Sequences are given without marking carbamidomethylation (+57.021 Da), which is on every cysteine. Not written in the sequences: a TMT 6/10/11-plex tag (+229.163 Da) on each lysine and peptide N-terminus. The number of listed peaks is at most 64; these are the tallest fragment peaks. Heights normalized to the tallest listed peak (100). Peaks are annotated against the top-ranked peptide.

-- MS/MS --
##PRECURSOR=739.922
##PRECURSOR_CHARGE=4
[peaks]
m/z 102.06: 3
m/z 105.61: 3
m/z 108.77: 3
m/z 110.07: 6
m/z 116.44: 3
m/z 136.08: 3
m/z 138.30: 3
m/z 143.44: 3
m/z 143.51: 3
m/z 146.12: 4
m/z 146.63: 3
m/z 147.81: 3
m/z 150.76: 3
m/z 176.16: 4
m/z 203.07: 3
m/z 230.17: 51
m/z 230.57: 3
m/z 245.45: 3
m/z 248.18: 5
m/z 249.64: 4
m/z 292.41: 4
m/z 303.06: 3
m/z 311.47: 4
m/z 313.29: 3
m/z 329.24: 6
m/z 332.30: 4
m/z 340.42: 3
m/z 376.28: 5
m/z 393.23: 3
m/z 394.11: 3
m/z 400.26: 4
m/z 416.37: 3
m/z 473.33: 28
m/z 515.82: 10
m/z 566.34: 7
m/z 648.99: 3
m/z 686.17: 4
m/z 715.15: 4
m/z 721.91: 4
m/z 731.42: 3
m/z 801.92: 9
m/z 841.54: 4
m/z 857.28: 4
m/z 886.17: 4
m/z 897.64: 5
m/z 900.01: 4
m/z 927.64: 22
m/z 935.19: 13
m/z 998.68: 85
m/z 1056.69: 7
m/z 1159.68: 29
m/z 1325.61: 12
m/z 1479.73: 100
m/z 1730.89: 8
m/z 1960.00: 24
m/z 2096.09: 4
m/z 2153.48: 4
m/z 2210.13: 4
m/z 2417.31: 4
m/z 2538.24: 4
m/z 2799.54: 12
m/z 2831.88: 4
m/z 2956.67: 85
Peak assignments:
mz,ion
376.28,y1 +K
473.33,y2 +P
927.64,y4 +PK
998.68,y5 +A
329.24,b1 +V
515.82,b5(2+)
1159.68,b6 +E
1730.89,b11
2956.67,p
102.06,Imm-E
230.17,intact tag
Candidates:
* VTKNEEPSEEEIDAPKPK (strong)
Theoretical neutral mass: 2955.6576 Da
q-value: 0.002
From protein: Nucleolar RNA helicase 2 (DDX21, Q9NR30)
Location: 114-131
Species: Homo sapiens
Precursor neutral mass: 2955.659 Da

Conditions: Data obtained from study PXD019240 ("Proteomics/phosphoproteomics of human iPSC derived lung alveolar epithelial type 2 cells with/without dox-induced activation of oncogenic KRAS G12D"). Sample source (organism): Homo sapiens. Experimental condition: strain: iPSC line with NKX2-1 GFP and SFTPC tdTomato reporters; material: iPSC-derived alveolar epithelial type 2 cells; genotype: doxycycline-inducible KRAS G12D in AAVS1; extract: whole proteome; tmt mix: doxycycline vs vehicle. Proteolysis: trypsin. Spectrometer: Q Exactive HF-X. The software merged each recognised isotope cluster into one peak at charge 1.